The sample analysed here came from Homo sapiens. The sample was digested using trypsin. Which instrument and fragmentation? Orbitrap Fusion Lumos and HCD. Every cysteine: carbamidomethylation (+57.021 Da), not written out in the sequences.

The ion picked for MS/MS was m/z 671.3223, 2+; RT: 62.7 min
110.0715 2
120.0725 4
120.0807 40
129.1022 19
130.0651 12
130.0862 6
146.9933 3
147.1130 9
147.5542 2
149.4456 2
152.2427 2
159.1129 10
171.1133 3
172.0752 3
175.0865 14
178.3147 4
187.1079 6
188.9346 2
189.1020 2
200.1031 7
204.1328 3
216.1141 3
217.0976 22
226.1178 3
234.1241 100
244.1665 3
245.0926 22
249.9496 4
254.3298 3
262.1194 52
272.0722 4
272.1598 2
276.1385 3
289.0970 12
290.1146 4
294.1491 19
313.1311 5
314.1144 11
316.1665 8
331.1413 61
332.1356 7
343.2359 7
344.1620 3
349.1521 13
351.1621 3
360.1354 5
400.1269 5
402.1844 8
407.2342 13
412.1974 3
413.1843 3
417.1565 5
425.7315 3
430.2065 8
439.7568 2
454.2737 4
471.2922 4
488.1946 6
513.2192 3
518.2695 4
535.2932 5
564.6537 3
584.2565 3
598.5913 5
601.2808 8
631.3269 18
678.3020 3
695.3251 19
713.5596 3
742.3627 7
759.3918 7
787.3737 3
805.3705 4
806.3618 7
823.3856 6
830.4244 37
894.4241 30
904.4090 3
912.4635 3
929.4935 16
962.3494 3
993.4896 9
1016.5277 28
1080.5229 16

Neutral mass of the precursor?
It comes to 1340.630 Da, via (m/z − 1.00728) × 2.

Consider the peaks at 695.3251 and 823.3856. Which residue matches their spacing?
Observed difference: 128.0605. Matching residue: glutamine (Q). Residue mass: 128.0586.

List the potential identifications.
NFSVAQCQLM[Oxidation]K - 99%

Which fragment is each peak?
Imm-F = 120.08 | y1-H2O = 129.10 | y1-NH3 = 130.09 | y1 = 147.11 | int SV-CO = 159.11 | int VA = 171.11 | int SV = 187.11 | int AQ = 200.10 | a2 = 234.12 | b2-NH3 = 245.09 | b2 = 262.12 | y2-H2O = 276.14 | int QC = 289.10 | y2 = 294.15 | b3-H2O = 331.14 | y3-CH4SO = 343.24 | b3 = 349.15 | int AQC = 360.14 | int CQL = 402.18 | y3 = 407.23 | y6++ = 412.20 | int QCQ = 417.16 | b4-H2O = 430.21 | y4-CH4SO = 471.29 | int AQCQ = 488.19 | y4-NH3 = 518.27 | y4 = 535.29 | y5-CH4SO = 631.33 | y5-NH3 = 678.30 | y5 = 695.33 | y6-NH3 = 806.36 | y6 = 823.39 | y7-CH4SO = 830.42 | y7 = 894.42 | y8-CH4SO = 929.49 | y8 = 993.49 | y9-CH4SO = 1016.53 | y9 = 1080.52

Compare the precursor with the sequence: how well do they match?
We calculate m/z 671.3181, so the error is +6.2 ppm.

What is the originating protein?
RAC-alpha serine/threonine-protein kinase (AKT1, P31749), residues 54 to 64.

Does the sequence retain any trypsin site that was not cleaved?
The peptide contains none.

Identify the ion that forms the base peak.
The ion observed at m/z 234.1241 is a2. It represents the first 2 residues (NF), charge 1+, minus CO.